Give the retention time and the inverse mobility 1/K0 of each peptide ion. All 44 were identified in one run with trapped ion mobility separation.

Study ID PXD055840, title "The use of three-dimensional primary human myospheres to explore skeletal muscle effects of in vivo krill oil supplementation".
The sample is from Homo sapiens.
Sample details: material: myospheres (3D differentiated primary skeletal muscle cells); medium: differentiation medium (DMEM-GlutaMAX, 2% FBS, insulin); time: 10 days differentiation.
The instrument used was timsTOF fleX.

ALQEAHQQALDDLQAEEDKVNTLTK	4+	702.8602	28.2	0.892
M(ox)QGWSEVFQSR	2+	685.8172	27.1	0.939
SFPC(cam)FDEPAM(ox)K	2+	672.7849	24.6	0.898
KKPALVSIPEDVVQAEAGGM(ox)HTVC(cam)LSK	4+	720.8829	27.9	0.953
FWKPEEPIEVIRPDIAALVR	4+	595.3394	36.6	0.925
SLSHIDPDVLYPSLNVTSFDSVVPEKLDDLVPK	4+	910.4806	41.4	1.003
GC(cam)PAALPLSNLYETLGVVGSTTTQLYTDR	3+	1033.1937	42.1	1.213
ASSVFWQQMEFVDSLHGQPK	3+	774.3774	35.7	0.975
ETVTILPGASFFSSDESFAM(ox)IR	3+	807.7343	41.4	0.983
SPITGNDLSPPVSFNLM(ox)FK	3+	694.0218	37.0	0.940
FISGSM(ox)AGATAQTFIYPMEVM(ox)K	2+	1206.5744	33.7	1.256
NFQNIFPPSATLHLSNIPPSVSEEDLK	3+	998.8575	36.1	1.018
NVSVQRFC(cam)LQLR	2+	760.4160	27.0	1.014
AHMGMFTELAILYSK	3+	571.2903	37.2	0.858
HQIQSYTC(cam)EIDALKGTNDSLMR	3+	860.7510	26.7	1.063
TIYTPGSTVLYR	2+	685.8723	25.6	0.949
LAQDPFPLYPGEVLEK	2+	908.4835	36.5	1.090
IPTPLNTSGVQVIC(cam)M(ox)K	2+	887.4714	28.6	1.129
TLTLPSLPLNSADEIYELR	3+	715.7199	41.0	0.915
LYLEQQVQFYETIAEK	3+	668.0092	37.7	0.878
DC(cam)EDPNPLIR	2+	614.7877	20.8	0.862
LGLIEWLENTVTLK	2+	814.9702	42.1	1.052
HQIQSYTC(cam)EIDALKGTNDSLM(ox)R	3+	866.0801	24.1	1.068
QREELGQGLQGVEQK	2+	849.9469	15.5	1.039
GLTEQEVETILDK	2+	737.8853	33.3	0.978
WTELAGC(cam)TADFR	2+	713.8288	26.1	0.957
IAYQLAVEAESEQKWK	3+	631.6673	26.7	0.894
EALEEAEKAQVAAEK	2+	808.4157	15.1	1.106
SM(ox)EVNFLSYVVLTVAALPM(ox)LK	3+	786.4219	42.2	1.058
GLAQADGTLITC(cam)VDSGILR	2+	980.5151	35.7	1.161
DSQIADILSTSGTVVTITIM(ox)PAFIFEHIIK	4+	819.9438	42.1	1.019
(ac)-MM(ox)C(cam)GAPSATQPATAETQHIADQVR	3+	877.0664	25.5	1.049
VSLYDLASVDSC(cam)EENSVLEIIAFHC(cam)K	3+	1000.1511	42.0	1.136
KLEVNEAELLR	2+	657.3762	23.2	0.958
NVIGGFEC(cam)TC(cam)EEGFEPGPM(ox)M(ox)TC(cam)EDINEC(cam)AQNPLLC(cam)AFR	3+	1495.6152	41.2	1.218
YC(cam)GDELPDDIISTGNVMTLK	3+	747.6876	35.9	0.927
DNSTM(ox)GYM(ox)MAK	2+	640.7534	11.3	0.892
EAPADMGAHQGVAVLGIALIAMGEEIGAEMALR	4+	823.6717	42.2	1.071
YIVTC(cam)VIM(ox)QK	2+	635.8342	23.4	0.928
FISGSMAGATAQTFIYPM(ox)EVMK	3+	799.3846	36.1	0.988
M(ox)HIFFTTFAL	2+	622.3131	39.6	0.915
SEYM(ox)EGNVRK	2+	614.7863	5.8	0.856
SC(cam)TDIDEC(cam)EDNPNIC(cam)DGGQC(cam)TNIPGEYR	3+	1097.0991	23.7	1.002
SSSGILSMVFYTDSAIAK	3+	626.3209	41.2	0.875